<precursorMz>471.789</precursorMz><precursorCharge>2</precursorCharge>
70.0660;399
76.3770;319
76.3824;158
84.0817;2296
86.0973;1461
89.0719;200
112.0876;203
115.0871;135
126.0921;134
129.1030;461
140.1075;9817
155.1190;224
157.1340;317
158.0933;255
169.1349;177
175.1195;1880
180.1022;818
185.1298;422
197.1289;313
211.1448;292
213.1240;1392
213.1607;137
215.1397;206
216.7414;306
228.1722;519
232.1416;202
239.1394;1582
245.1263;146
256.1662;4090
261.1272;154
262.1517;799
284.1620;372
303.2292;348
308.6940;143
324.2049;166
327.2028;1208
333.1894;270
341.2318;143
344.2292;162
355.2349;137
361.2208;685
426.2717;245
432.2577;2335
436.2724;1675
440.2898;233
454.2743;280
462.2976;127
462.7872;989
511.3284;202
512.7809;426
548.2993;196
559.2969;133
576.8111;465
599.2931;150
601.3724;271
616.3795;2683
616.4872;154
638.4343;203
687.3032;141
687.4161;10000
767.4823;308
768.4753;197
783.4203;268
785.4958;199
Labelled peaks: {"175.1195": "y1 +R", "262.1517": "y2 +S", "361.2208": "y3 +V", "432.2577": "y4 +A", "616.3795": "y5 +K(+56.03)", "308.6940": "y5²⁺", "687.4161": "y6 +A", "436.2724": "y7²⁺ +K(+56.03)", "256.1662": "b2 +AK(+56.03)", "327.2028": "b3 +A", "511.3284": "b4 +K(+56.03)", "158.0933": "y1-NH3", "245.1263": "y2-NH3", "239.1394": "b2-NH3", "228.1722": "a2", "462.7872": "parent-H2O²⁺", "355.2349": "int. K(+56.03)AV", "426.2717": "int. AK(+56.03)AV", "440.2898": "int. K(+56.03)AK(+56.03)", "112.0876": "immonium R-NH3"}
Peptide call: AK(+56.03)AK(+56.03)AVSR
Conf.: probable
Modifications: propionylation on K2 and propionylation on K4
Backbone bonds with an ion: 7 of 7
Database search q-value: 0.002
Protein: Histone H2A.V (H2AZ2, Q71UI9)
Protein positions: 13-20
Species: Homo sapiens
Order not shown by the fragments: none

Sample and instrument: The origin of the sample is Homo sapiens. The sample: strain: U2OS; material: cells (histone gel bands from total extract). Proteolysis: trypsin. How were the spectra acquired? On Q Exactive HF, using HCD.